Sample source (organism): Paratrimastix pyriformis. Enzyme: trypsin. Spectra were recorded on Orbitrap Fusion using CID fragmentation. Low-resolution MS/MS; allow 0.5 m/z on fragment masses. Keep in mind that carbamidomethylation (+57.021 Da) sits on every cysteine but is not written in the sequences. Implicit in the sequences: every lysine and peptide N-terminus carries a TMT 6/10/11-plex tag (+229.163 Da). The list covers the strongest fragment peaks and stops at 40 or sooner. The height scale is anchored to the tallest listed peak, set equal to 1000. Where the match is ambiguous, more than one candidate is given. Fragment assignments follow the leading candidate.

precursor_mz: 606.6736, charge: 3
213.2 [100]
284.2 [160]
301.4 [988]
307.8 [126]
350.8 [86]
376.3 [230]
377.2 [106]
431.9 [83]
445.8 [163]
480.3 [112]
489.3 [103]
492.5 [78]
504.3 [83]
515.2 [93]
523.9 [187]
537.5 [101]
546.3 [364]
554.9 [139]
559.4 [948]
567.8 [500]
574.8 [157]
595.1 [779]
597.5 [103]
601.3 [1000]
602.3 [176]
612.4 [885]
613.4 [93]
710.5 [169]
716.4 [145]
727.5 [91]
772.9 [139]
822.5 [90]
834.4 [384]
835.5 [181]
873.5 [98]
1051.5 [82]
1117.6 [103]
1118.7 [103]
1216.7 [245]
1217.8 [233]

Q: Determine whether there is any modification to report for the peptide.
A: No, nothing to report.

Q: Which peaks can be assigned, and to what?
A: 515.2 y5 | 612.4 y6 | 307.8 b3++ | 445.8 b5++ | 489.3 b6++ | 716.4 b11++ | 772.9 b12++ | 822.5 b13++ | 597.5 b3-NH3 | 873.5 b5-NH3 | 595.1 b8-H2O++ | 537.5 b7-H2O++ or y10-H2O++ | 546.3 y10++ or b7++ | 710.5 b4-NH3 or y7-NH3 | 727.5 b4 or y7 | 613.4 y6 iso1

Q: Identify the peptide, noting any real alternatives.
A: RVELYSNDPAGIVR 99%

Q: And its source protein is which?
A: Pre-mRNA-splicing factor SYF1 (PAPYR_5977, A0ABQ8ULS6), residues 332 to 345.

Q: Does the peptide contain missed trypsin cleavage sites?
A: The chain stayed uncut after R1, which makes 1.

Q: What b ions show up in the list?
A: b3, b5, b6, b11, b12 and b13.

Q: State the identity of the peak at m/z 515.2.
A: The peak at m/z 515.2 is the ion y5, which here means the last 5 residues (AGIVR), charge 1+.